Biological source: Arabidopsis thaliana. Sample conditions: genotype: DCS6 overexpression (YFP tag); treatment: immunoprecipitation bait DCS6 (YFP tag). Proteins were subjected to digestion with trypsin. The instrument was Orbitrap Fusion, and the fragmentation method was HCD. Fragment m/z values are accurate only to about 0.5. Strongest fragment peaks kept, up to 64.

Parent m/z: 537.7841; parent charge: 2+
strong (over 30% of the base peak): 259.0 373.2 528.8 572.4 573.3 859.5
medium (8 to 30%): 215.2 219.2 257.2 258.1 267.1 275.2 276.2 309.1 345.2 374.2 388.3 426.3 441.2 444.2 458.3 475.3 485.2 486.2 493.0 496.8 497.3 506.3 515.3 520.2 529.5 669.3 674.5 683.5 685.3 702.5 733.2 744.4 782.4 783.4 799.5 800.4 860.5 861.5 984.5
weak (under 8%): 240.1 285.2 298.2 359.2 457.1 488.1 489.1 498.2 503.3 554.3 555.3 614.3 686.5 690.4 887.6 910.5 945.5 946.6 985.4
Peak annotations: 257.2 is y2-H2O, 258.1 is b2-H2O or y2-NH3, 259.0 is b2-NH3, 275.2 is y2, 276.2 is b2, 373.2 is b3-NH3, 374.2 is b3-NH3 isotope, 388.3 is y3, 458.3 is y4-NH3, 475.3 is y4, 485.2 is b4-H2O, 503.3 is b4, 528.8 is prec-H2O^2+, 554.3 is y5-H2O, 572.4 is y5, 573.3 is y5 isotope, 669.3 is b6-H2O, 685.3 is y6, 686.5 is y6 isotope, 782.4 is b7-H2O, 799.5 is y7, 910.5 is b8-H2O, 946.6 is y8
Plausible peptides: {"QM(+15.99)NLPSLQK": "99%"}
Molecular formula: C45H79N13O15S; Share of listed intensity explained: 52%; Cleavages seen: 7 of 8; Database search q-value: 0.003; Measured neutral mass: 1073.554 Da